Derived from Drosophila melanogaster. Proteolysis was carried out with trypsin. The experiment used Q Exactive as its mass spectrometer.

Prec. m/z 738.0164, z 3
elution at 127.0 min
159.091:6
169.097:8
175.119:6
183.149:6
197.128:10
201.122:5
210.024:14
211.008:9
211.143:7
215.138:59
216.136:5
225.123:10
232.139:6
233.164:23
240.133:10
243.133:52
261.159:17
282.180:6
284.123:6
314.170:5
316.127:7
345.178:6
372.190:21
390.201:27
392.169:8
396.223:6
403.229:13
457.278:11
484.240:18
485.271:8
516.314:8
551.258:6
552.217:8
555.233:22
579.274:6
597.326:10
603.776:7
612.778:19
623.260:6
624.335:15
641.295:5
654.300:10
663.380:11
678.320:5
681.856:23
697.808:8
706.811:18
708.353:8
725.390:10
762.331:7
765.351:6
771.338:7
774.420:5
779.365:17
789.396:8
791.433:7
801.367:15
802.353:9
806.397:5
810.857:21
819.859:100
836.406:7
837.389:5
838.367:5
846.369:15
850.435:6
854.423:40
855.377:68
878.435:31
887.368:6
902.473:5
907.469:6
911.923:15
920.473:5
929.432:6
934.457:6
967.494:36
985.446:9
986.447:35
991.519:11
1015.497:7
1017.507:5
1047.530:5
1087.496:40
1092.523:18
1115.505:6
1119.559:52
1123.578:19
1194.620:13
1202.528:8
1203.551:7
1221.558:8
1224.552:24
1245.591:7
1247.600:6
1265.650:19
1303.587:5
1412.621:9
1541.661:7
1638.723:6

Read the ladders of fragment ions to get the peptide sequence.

Given a precursor m/z of 738.0164 and a charge of 3+, the neutral mass equals 2211.027 Da.

Stepping through the y ions from the C-terminus, beginning from water plus a proton (19.018):
y1 175.119: +156.101 = R
y2 232.139: +57.020 = G
y3 392.169: +160.030 = C(+57.02)
y4 555.233: +163.064 = Y
y5 654.300: +99.067 = V
y6 801.367: +147.067 = F
y7 929.432: +128.065 = Q
y8 986.447: +57.015 = G
y9 1087.496: +101.049 = T
y10 1224.552: +137.056 = H
y12 1412.621: +188.069 = maybe G + M, or S + T; order not shown
y13 1541.661: +129.040 = E
y14 1638.723: +97.062 = P
From the last y ion to the intact peptide (MH+): 573.31 = an open gap

b ladder from the N-terminus, baseline proton = 1.007:
b2 243.133: +242.126 = maybe E + L/I, or K + N; order not shown
b3 390.201: +147.068 = F

Across the two ladders, b 390.201 to the complement of y 1638.723: 184.12 = maybe A + L/I; order not shown

These singly charged ions give only part of the sequence: [gap 242.126]F[gap 184.12]PE[gap 188.069]HTGQFVYC[+57.0215]GR.

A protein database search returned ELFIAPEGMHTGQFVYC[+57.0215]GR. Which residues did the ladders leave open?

Gap 242.126 -> EL (242.127)
Gap 184.12 -> IA (184.121)
Gap 188.069 -> GM (188.062)
Total: 2211.024 Da calculated, 2211.027 Da from the precursor.

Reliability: 99%
Fragment ions: y(1)+ +R 175.12 | y(2)+ +G 232.14 | y(3)+ +C[+57.0215] 392.17 | y(4)+ +Y 555.23 | y(5)+ +V 654.30 | y(6)+ +F 801.37 | y(7)+ +Q 929.43 | y(8)+ +G 986.45 | y(9)+ +T 1087.50 | y(10)+ +H 1224.55 | y(10)++ 612.78 | y(12)+ +GM 1412.62 | y(12)++ 706.81 | y(13)+ +E 1541.66 | y(13)++ 771.34 | y(14)+ +P 1638.72 | y(14)++ 819.86 | y(15)++ +A 855.38 | y(16)++ +I 911.92 | y(17)++ +F 985.45 | b(2)+ +EL 243.13 | b(3)+ +F 390.20 | y(10)-H2O++ 603.78 | y(12)-H2O++ 697.81 | y(13)-H2O++ 762.33 | y(14)-H2O++ 810.86 | y(15)-H2O++ 846.37 | b(2)-H2O+ 225.12 | b(3)-H2O+ 372.19 | b(4)-H2O+ 485.27 | a(2)+ 215.14 | internal AP 169.10 | internal LF-CO 233.16 | internal LF 261.16 | internal IAP 282.18 | internal PEG 284.12
Further peaks fit a co-eluting peptide: SKELTTEIDNNIEQISSYK (3+, m/z 738.04): b(2)+ 216.14 | b(3)+ 345.18 | y(4)+ 484.24 | y(5)+ 597.33 | b(7)+ 789.40 | y(7)+ 854.42 | b(9)+ 1017.51 | b(11)+ 1245.59